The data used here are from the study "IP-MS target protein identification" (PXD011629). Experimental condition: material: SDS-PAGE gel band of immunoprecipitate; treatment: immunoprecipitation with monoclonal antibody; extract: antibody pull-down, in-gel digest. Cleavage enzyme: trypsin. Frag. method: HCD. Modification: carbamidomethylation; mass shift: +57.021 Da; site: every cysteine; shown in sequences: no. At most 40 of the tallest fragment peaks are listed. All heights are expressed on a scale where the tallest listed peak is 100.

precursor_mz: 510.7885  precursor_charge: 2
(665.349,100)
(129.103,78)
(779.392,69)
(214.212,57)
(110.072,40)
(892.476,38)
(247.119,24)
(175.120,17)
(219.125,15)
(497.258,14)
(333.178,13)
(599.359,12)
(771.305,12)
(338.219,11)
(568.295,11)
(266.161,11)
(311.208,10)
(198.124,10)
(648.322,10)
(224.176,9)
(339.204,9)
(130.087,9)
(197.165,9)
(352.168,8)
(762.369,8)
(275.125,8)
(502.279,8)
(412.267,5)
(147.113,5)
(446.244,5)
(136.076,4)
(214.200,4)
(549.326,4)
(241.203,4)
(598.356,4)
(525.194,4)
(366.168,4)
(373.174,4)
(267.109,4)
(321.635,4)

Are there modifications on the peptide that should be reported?
No, none to report.

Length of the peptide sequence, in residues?
Its length is 9 residues.

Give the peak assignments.
mz,ion
175.120,y1 +R
497.258,y4 +ANH
568.295,y5 +A
665.349,y6 +P
333.178,y6^2+
779.392,y7 +N
892.476,y8 +L
648.322,y6-NH3
762.369,y7-NH3
224.176,b2-H2O
338.219,b3-H2O
339.204,b3-NH3
502.279,p-NH3^2+
110.072,H immonium

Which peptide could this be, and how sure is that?
KLNPAANHR
Probability correct: 99%

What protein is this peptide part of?
Glycerophosphodiester phosphodiesterase 1 (GDE1, Q9NZC3, Homo sapiens), residues 136 to 144.

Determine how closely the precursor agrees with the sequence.
Computed m/z 510.7885, giving 0.0 ppm error.